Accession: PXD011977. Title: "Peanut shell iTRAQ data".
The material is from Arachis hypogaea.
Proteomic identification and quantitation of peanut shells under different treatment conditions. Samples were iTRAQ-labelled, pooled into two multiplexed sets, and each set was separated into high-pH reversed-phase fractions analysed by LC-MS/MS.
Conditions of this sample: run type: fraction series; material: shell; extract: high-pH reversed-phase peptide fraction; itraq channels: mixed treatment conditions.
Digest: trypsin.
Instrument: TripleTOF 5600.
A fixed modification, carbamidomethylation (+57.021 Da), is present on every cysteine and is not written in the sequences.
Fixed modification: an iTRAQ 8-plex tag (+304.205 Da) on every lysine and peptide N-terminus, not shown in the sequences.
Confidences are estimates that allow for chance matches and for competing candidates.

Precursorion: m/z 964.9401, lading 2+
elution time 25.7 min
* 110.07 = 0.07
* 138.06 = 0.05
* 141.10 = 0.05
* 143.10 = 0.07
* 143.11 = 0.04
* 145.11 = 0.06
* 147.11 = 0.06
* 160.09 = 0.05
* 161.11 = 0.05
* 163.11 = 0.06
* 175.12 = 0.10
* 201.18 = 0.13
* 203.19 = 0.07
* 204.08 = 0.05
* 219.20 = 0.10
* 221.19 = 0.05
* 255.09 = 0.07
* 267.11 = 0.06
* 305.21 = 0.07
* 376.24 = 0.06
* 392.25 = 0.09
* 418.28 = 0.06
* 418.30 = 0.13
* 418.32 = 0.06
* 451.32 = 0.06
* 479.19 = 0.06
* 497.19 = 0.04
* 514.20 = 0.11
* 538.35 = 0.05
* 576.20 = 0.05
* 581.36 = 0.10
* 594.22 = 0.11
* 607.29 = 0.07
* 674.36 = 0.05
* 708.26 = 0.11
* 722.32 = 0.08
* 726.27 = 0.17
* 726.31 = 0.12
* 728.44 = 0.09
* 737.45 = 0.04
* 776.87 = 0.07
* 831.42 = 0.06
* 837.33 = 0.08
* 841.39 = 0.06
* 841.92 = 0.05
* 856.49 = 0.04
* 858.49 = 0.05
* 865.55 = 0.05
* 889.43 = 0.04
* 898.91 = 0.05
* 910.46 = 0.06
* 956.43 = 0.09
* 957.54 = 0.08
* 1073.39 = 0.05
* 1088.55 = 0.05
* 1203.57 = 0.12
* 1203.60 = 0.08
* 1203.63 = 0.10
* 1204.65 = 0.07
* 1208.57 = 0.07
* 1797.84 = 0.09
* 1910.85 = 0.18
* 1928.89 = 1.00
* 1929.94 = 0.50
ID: LYFQTMDPDHEDN
Assignment confidence: confident, 99%
Modifications: only the fixed ones | Cleavages seen: 11 of 12 | Taxon: Arachis hypogaea | Precursor neutral mass: 1927.866 Da | Cleavage: one end was not made by the enzyme
Assigned peaks: 726.27 y6 | 418.30 b1 | 514.20 y4 | 708.26 y6-H2O | 581.36 b2 | 956.43 precursor-NH3 2+ | 728.44 b3 | 1203.60 b7 | 957.54 b5 | 110.07 H immonium | 305.21 intact tag | 776.87 b10 2+ | 841.39 b11 2+ | 479.19 int PDHE | 1073.39 y9 | 898.91 b12 2+ | 1088.55 b6 | 856.49 b4